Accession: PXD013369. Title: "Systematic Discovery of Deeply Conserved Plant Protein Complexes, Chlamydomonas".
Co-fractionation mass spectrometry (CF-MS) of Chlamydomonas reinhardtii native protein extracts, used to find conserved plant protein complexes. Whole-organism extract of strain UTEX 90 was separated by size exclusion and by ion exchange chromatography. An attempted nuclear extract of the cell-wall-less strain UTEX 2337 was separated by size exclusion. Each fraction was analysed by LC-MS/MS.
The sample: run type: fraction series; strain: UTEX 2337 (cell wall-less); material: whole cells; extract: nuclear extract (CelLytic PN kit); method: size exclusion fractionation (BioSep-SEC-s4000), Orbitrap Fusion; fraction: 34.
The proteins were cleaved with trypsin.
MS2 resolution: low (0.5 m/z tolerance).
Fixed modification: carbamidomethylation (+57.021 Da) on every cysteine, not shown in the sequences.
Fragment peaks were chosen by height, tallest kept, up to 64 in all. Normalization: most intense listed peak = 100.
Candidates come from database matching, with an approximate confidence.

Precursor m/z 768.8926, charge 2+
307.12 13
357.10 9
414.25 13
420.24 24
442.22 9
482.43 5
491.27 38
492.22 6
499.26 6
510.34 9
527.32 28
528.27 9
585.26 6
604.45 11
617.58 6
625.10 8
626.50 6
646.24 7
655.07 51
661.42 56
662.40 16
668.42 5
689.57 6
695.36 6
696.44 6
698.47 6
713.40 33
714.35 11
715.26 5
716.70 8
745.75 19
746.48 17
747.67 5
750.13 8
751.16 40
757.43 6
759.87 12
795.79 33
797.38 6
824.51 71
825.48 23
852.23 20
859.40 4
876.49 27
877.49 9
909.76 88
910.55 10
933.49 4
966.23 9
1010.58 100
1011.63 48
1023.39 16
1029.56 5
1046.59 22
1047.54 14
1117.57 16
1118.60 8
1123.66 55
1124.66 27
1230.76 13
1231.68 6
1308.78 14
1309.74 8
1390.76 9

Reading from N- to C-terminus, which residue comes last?
K (lysine).

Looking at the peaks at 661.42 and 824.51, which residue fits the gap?
Gap of 163.09 observed, consistent with residue mass 163.06 for tyrosine (Y).

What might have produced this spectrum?
  DIGQLWYGLALCK	0.99

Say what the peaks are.
- 307.12: y2
- 420.24: y3
- 491.27: y4
- 604.45: y5
- 661.42: y6
- 824.51: y7
- 1010.58: y8
- 1123.66: y9
- 626.50: y10++
- 1308.78: y11
- 655.07: y11++
- 414.25: b4
- 527.32: b5
- 713.40: b6
- 876.49: b7
- 933.49: b8
- 1046.59: b9
- 1117.57: b10
- 1230.76: b11
- 1390.76: b12
- 510.34: b5-NH3
- 695.36: b6-H2O
- 696.44: b6-NH3
- 859.40: b7-NH3
- 1029.56: b9-NH3
- 499.26: a5
- 759.87: prec-H2O++
- 492.22: y4 isotope
- 528.27: b5 isotope
- 662.40: y6 isotope
- 714.35: b6 isotope
- 825.48: y7 isotope
- 877.49: b7 isotope
- 1011.63: y8 isotope
- 1047.54: b9 isotope
- 1118.60: b10 isotope
- 1124.66: y9 isotope
- 1231.68: b11 isotope
- 1309.74: y11 isotope

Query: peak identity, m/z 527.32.
Peak at m/z 527.32, assigned b5: the first 5 residues (DIGQL), charge 1+.

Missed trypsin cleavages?
None present.

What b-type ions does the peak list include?
b4, b5, b6, b7, b8, b9, b10, b11 and b12.